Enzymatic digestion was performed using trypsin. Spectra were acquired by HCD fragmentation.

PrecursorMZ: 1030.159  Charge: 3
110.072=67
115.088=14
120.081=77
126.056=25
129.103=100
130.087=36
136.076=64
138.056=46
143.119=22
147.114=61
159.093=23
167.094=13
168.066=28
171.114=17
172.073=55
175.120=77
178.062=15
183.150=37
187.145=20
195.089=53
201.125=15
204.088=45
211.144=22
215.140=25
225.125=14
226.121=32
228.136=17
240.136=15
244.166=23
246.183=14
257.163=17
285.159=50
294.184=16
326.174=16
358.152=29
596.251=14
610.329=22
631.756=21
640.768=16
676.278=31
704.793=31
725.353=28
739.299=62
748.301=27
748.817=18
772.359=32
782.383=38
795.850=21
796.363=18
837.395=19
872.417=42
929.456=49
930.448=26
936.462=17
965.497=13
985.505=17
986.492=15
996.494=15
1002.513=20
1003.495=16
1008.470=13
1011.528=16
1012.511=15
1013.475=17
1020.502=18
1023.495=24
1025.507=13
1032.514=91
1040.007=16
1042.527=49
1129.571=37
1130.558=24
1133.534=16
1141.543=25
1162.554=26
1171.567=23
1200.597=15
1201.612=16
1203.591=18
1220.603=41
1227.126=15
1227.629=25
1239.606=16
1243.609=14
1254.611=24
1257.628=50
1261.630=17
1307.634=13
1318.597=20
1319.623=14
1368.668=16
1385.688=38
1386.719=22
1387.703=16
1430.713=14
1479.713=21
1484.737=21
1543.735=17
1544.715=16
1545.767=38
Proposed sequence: GNIVGINQHTGEPIDPQM(+15.99)EGIFDNYSVK (low, 50%); else GNIVGLNQHTGEPIDPQM(+15.99)EGIFDNYSVK (low, 50%)
I/L variants: identical fragment masses.
Assignments (best match):
  147.114 y_1
  246.183 y_2
  610.329 y_5
  725.353 y_6
  872.417 y_7
  985.505 y_8
  1042.527 y_9
  1171.567 y_10
  1318.597 y_11
  1543.735 y_13
  772.359 y_13^2
  172.073 b_2
  285.159 b_3
  1220.603 b_12
  1430.713 b_14
  1545.767 b_15
  129.103 y_1-H2O
  130.087 y_1-NH3
  1025.507 y_9-NH3
  1254.611 y_11-CH4SO
  1479.713 y_13-CH4SO
  1203.591 b_12-NH3
  257.163 a_3
  326.174 internal PID
  110.072 H immonium
  120.081 F immonium
  136.076 Y immonium